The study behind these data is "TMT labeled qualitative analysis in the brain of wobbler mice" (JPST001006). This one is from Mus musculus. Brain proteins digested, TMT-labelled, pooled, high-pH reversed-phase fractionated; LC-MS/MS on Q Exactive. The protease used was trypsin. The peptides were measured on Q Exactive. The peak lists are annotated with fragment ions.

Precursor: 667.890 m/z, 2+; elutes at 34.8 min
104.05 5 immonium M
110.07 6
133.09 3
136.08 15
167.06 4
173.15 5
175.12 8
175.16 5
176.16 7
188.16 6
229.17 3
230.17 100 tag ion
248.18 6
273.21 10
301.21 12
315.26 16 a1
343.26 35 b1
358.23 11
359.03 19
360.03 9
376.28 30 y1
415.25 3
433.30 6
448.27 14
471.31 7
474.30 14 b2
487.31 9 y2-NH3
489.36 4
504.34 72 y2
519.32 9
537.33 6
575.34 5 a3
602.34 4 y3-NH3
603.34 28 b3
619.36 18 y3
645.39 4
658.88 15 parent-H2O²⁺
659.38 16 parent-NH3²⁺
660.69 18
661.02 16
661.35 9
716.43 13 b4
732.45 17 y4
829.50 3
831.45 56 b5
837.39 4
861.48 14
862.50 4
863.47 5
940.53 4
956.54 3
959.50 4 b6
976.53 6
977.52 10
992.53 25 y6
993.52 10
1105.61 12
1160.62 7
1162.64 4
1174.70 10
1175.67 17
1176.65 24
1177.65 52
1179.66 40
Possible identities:
1. (+229.16)-LMEIDQK(+229.16): 99%
Monoisotopic mass: 1333.7681 Da
Bonds covered: 6 of 6
From protein: Engulfment and cell motility protein 1 (Elmo1, Q8BPU7)
Residues: 21-27
Species: Mus musculus
Neutral mass: 1333.765 Da
Order not shown by the fragments: none